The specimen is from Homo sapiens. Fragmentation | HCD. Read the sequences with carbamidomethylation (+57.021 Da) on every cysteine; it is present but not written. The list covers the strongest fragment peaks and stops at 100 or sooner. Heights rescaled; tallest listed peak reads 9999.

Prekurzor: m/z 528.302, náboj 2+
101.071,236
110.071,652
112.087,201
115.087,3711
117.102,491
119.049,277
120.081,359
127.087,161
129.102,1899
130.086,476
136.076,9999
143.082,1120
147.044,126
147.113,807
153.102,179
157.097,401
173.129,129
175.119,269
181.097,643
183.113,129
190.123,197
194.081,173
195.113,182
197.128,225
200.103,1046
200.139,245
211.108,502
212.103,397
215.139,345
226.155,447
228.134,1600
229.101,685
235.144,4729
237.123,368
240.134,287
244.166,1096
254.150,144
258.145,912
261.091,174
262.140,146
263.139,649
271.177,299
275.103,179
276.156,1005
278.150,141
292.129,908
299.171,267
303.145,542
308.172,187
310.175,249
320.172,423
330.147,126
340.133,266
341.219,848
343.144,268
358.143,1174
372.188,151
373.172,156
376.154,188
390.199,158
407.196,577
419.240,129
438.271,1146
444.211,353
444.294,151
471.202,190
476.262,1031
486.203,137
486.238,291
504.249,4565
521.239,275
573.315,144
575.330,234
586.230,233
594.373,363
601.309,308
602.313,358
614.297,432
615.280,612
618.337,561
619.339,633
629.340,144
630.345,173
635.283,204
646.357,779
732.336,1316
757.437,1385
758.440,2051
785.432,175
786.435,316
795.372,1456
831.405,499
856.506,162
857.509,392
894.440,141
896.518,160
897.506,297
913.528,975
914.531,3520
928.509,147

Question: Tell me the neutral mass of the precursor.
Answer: (m/z − 1.00728) × 2 = 1054.589 Da.

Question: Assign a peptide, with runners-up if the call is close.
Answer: [Carbamyl]-VGVYRPPPK
Confidence: almost certain

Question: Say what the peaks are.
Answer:
Imm-R-NH3	112.09
a1	115.09
y1-H2O	129.10
y1-NH3	130.09
Imm-Y	136.08
b1	143.08
y1	147.11
b2	200.10
y2-H2O	226.16
y2	244.17
a3	271.18
b3	299.17
y3	341.22
internal-VYR	419.24
y4	438.27
internal-GVYR	476.26
y5	594.37
b5-NH3	601.31
b5	618.34
y6	757.44
y7	856.51
y8	913.53

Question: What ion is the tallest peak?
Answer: The signal at m/z 136.076 corresponds to Imm-Y, namely the immonium ion of tyrosine.

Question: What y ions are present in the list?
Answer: y1, y2, y3, y4, y5, y6, y7 and y8.

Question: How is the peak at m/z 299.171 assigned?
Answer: The peak at m/z 299.171 is b3: the first 3 residues (VGV), charge 1+.

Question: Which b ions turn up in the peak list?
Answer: b1, b2, b3 and b5.